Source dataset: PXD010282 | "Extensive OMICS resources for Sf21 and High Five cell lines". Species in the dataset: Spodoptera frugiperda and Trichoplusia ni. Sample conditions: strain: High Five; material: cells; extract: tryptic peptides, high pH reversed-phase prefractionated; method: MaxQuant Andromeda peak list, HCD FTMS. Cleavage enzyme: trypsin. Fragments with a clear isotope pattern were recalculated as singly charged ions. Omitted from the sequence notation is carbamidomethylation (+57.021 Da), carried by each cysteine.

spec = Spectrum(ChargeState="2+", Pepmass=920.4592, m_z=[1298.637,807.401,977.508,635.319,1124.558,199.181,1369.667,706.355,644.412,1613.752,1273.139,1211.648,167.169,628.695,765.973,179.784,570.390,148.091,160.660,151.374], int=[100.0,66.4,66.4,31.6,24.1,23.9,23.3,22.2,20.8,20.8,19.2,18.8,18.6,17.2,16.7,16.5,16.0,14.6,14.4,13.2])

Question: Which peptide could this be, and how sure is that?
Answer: LLEDASSFGLTAPESFR - 0.99

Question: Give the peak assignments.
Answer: 199.181 is a2+; 635.319 is y5+; 706.355 is y6+; 807.401 is y7+; 977.508 is y9+; 1124.558 is y10+; 1298.637 is y12+; 1369.667 is y13+; 1613.752 is y15+